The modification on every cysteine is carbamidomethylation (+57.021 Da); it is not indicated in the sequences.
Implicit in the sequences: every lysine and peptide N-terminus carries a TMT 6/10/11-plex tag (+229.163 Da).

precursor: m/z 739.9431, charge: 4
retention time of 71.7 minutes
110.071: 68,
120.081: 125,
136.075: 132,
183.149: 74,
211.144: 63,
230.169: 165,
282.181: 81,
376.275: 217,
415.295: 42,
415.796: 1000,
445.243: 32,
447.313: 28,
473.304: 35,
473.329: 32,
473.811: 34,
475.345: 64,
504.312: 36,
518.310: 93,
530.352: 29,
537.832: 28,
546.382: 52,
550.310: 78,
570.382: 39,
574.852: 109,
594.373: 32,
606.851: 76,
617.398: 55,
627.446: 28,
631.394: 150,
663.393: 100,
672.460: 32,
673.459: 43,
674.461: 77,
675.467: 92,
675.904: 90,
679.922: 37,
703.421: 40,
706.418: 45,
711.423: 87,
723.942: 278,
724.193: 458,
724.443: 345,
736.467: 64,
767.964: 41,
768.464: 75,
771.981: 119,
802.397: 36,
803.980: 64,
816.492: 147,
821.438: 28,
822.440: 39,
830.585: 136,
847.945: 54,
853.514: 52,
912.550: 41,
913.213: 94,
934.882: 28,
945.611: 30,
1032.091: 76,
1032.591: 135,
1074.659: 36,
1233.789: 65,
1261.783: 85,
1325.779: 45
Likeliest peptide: M(+15.99)LRPLNELLPLAYIEDPKK (secure)
PTMs: oxidation on M1; Molecular formula: C128[13C]12H233N28[15N]3O35S; Precursor mass error: -0.2 ppm; Intensity explained: 64%; Bond coverage: 11 of 18; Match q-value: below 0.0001; Protein's organism: Mus musculus; Residues whose order the peaks leave open: M1-E7, P17-K18
Peak identities: 136.075 [imm(Y)], 183.149 [internal-PL-CO], 211.144 [internal-PL], 230.169 [intact tag], 282.181 [internal-PLA], 376.275 [y1], 415.796 [y3 2+], 445.243 [internal-PLAY], 537.832 [y5 2+], 550.310 [b7 2+], 594.373 [y6 2+], 606.851 [b8 2+], 663.393 [b9 2+], 675.904 [y7 2+], 711.423 [y8 2+], 723.942 [prec-CH4SO 4+], 724.193 [prec-CH4SO 4+ isotope], 724.443 [prec-CH4SO 4+ 2nd isotope], 767.964 [y9 2+], 768.464 [b11 2+], 803.980 [b12 2+], 816.492 [y10 2+], 830.585 [y3], 945.611 [y4], 1074.659 [y5], 1261.783 [b9-CH4SO], 1325.779 [b9]

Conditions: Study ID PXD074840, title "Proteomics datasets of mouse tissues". The sample comes from Mus musculus. Sample conditions: strain: C57BL/6N; sex: male and female mixed in TMT set. The proteins had been digested by trypsin. Data were collected with HCD fragmentation on Orbitrap Exploris 240.